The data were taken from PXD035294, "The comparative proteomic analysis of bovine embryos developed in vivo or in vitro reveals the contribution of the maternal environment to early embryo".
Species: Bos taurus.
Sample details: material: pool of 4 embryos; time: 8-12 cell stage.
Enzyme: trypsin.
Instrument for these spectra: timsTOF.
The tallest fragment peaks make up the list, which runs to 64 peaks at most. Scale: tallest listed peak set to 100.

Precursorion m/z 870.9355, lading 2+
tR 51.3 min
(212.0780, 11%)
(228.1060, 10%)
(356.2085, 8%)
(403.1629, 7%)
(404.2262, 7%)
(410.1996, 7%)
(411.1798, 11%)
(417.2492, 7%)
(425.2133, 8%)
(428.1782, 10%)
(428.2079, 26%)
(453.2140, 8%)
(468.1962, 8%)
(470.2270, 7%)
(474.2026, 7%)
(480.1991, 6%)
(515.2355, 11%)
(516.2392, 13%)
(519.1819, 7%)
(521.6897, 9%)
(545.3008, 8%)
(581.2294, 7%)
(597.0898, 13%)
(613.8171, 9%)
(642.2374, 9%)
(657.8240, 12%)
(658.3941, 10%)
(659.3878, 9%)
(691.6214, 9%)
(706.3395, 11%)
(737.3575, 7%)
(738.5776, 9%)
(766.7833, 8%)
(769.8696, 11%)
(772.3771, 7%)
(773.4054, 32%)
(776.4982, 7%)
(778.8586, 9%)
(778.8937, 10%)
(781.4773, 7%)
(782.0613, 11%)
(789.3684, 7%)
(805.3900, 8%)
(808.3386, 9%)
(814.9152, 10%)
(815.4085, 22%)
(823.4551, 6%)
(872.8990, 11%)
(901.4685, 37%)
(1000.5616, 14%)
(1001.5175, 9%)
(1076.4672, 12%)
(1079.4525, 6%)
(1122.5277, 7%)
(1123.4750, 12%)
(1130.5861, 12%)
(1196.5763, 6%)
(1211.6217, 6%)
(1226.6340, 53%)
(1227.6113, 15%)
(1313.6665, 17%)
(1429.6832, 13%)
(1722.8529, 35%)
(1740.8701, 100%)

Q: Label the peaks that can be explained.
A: y(3) 417.2492; y(4) 545.3008; y(5) 658.3941; y(6) 773.4054; y(7) 901.4685; y(8) 1000.5616; y(10) 1226.6340; y(10) 2+ 613.8171; y(11) 1313.6665; y(13) 2+ 778.8937; b(4) 428.2079; b(11) 1196.5763; y(12)-NH3 2+ 706.3395; y(13)-H2O 2+ 769.8696; y(14)-H2O 2+ 805.3900; b(4)-H2O 410.1996; b(4)-NH3 411.1798; precursor 1740.8701; int. QDSP 428.1782

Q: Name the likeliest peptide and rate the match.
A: LAQDSPEVQDLQLER (0.99)

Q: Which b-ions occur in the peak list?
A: b4 and b11.

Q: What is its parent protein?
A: VPS37C subunit of ESCRT-I (VPS37C, A0AAA9SNZ0), residues 45 to 59.

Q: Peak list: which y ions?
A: y3, y4, y5, y6, y7, y8, y10, y11 and y13.